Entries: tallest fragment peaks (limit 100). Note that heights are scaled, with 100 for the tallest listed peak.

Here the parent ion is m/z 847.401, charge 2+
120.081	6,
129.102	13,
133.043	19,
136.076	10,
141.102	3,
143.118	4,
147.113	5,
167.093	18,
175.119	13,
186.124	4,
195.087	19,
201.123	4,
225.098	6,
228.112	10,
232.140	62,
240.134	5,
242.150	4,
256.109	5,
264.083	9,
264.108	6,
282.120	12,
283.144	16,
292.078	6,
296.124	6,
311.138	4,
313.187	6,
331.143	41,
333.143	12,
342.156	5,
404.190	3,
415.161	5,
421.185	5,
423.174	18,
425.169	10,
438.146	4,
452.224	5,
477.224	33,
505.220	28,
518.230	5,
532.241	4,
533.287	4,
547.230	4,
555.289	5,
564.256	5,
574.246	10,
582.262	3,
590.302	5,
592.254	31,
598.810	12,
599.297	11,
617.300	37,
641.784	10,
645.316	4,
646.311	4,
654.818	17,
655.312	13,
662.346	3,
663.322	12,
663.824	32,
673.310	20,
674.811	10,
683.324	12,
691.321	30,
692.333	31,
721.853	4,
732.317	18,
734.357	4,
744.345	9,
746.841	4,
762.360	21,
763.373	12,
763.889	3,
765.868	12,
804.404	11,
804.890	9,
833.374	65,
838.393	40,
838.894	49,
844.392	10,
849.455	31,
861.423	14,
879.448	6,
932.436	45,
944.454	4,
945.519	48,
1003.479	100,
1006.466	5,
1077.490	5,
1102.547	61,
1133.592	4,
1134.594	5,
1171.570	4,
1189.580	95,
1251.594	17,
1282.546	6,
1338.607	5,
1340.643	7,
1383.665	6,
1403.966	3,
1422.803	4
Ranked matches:
* YFGHSVAVTDVNGDGR [very high, 99%]
Modifications: none; Matched intensity: 69%; Backbone bonds with an ion: 13 of 15; Protein: Integrin alpha-IIb (ITGA2B, P08514); Stretches of unproven order: T9-D10, G13-D14
Assignments:
1003.479,y(10)
1189.580,y(12)
833.374,y(8)
232.140,y(2)
1102.547,y(11)
838.894,precursor-NH3(2+)
932.436,y(9)
838.393,precursor-H2O(2+)
617.300,y(6)
477.224,a(4)
663.824,y(13)(2+)
592.254,b(5)
692.333,y(14)(2+)
691.321,b(6)
505.220,b(4)
762.360,b(7)
673.310,b(6)-H2O
195.087,int GH
167.093,int GH-CO
654.818,y(13)-H2O(2+)
283.144,a(2)
861.423,b(8)
175.119,y(1)
655.312,y(13)-NH3(2+)
683.324,y(14)-H2O(2+)
663.322,a(6)
282.120,int GHS
765.868,y(15)(2+)
599.297,y(6)-H2O
136.076,imm. Y
574.246,b(5)-H2O
744.345,b(7)-H2O
120.081,imm. F
1383.665,y(14)
264.108,int GHS-H2O
225.098,int HS
1077.490,b(10)
518.230,y(5)
342.156,int FGH
564.256,a(5)
1171.570,y(12)-H2O
201.123,int VT
734.357,a(7)
944.454,b(9)-H2O
311.138,b(2)
404.190,y(4)

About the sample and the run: The sample material stems from Homo sapiens. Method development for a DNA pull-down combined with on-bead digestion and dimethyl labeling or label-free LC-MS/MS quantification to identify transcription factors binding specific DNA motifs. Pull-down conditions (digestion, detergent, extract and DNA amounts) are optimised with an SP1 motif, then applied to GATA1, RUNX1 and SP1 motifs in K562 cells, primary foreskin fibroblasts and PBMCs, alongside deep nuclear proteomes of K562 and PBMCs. Conditions of this sample: material: peripheral blood mononuclear cell nuclear extract; treatment: none (nuclear proteome); extract: nuclear extract, FASP digest; method: label-free, UPS2 spike-in. Which fragmentation method? HCD.